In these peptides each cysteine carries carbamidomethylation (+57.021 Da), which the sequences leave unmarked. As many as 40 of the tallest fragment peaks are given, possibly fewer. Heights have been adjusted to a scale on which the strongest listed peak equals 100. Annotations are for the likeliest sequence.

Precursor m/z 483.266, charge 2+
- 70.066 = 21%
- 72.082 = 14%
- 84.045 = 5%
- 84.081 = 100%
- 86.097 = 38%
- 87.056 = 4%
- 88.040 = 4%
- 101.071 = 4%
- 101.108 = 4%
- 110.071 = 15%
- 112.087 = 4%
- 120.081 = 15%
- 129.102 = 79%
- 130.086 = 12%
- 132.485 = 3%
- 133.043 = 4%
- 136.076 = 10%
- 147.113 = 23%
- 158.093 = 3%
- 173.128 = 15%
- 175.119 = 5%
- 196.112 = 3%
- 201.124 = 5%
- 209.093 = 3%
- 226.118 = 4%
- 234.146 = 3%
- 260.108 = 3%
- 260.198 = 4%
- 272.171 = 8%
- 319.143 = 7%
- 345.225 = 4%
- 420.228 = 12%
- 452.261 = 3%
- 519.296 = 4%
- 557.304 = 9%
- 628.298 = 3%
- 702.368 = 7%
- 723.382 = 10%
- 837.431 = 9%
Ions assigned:
y1 +K	147.113
y2 +I	260.198
y3 +C	420.228
y4 +V	519.296
y6 +GF	723.382
y7 +N	837.431
y1-H2O	129.102
y1-NH3	130.086
b2-NH3	226.118
a1	101.108
a3	272.171
int. NGF	319.143
immonium V	72.082
immonium K-NH3	84.081
immonium L/I	86.097
immonium N	87.056
immonium F	120.081
immonium C(cam)	133.043
Possible sequences:
- KNGFVCIK (99%)
Modified residues: only the fixed ones | Theoretical neutral mass: 964.5164 Da | Share of listed intensity explained: 73% | Bond coverage: 6 of 7 | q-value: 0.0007 | Measured neutral mass: 964.517 Da | Residues the ladder does not order: G3-F4

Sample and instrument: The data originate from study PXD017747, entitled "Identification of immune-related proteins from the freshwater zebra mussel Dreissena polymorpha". Sample species: Dreissena polymorpha. Digested with trypsin. Measured on Q Exactive HF.